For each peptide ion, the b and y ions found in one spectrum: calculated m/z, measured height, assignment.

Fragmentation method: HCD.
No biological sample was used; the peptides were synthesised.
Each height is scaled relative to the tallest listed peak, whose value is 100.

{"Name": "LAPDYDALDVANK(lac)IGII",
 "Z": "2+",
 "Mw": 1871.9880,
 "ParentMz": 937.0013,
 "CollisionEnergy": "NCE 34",
 "peakList": [[132.102, 32, "y1"], [185.128, 39, "b2"], [245.186, 53, "y2"], [415.292, 17, "y4"], [560.271, 16, "b5"], [675.298, 100, "b6"], [746.336, 62, "b7"], [859.420, 32, "b8"], [974.447, 33, "b9"], [1073.515, 41, "b10"], [1144.552, 19, "b11"], [1258.595, 51, "b12"], [1458.711, 45, "b13"]]}

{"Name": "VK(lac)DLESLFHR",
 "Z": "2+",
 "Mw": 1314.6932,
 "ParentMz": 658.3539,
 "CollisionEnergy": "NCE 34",
 "peakList": [[175.119, 24, "y1"], [300.192, 22, "b2"], [312.178, 15, "y2"], [415.219, 27, "b3"], [429.234, 6, "b7 2+"], [459.246, 13, "y3"], [508.762, 1, "y8 2+"], [528.303, 3, "b4"], [572.330, 7, "y4"], [608.820, 16, "y9 2+"], [659.362, 29, "y5"], [788.405, 31, "y6"], [901.489, 33, "y7"], [1016.516, 100, "y8"], [1216.632, 10, "y9"]]}

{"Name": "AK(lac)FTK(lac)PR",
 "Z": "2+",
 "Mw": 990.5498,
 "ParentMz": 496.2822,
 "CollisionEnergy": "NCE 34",
 "peakList": [[175.119, 16, "y1"], [272.160, 23, "b2"], [272.172, 10, "y2"], [360.700, 1, "b5 2+"], [360.706, 1, "y5 2+"], [419.229, 2, "b3"], [460.764, 3, "y6 2+"], [472.288, 7, "y3"], [573.336, 33, "y4"], [720.393, 100, "b5"], [720.404, 100, "y5"], [920.520, 2, "y6"]]}

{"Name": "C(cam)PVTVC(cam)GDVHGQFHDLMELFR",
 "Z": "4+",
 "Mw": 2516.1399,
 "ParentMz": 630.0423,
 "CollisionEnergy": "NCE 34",
 "peakList": [[175.119, 42, "y1"], [258.091, 24, "b2"], [322.187, 12, "y2"], [357.159, 83, "b3"], [435.271, 37, "y3"], [458.207, 16, "b4"], [510.582, 27, "y12 3+"], [530.766, 23, "y8 2+"], [543.605, 11, "y13 3+"], [557.275, 11, "b5"], [563.244, 2, "b10 2+"], [564.314, 64, "y4"], [570.577, 14, "b15 3+"], [581.947, 2, "y14 3+"], [591.755, 4, "b11 2+"], [600.954, 4, "y15 3+"], [604.300, 9, "y9 2+"], [608.271, 5, "b16 3+"], [654.298, 38, "y16 3+"], [655.784, 9, "b12 2+"], [687.321, 11, "y17 3+"], [695.354, 100, "y5"], [696.840, 48, "y11 2+"], [717.306, 3, "b6"], [721.003, 9, "y18 3+"], [729.319, 11, "b13 2+"], [754.026, 3, "y19 3+"], [765.370, 71, "y12 2+"], [808.439, 87, "y6"], [814.904, 31, "y13 2+"], [855.362, 3, "b15 2+"], [872.417, 8, "y14 2+"], [889.354, 20, "b8"], [900.928, 48, "y15 2+"], [923.466, 100, "y7"], [980.943, 95, "y16 2+"], [988.423, 2, "b9"], [1030.477, 17, "y17 2+"], [1060.524, 36, "y8"], [1081.001, 15, "y18 2+"], [1130.536, 3, "y19 2+"], [1207.593, 25, "y9"], [1335.651, 10, "y10"], [1392.673, 52, "y11"], [1529.732, 11, "y12"]]}

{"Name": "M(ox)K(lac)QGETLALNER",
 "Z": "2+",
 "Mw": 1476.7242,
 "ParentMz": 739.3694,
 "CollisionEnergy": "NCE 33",
 "peakList": [[175.119, 21, "y1"], [304.162, 6, "y2"], [348.159, 43, "b2"], [418.204, 18, "y3"], [474.229, 3, "b8 2+"], [476.217, 24, "b3"], [531.289, 20, "y4"], [533.239, 3, "b4"], [602.326, 30, "y5"], [662.281, 3, "b5"], [715.410, 19, "y6"], [816.457, 35, "y7"], [945.500, 16, "y8"], [1002.521, 100, "y9"], [1130.580, 76, "y10"], [1330.696, 7, "y11"]]}

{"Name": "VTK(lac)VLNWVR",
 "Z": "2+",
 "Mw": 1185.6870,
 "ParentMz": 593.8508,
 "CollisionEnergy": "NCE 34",
 "peakList": [[175.119, 18, "y1"], [201.123, 11, "b2"], [274.187, 7, "y2"], [401.239, 19, "b3"], [460.267, 12, "y3"], [493.793, 6, "y7 2+"], [500.308, 3, "b4"], [544.317, 4, "y8 2+"], [574.310, 33, "y4"], [687.394, 94, "y5"], [786.462, 100, "y6"], [913.514, 1, "b7"], [986.578, 64, "y7"], [1087.626, 17, "y8"]]}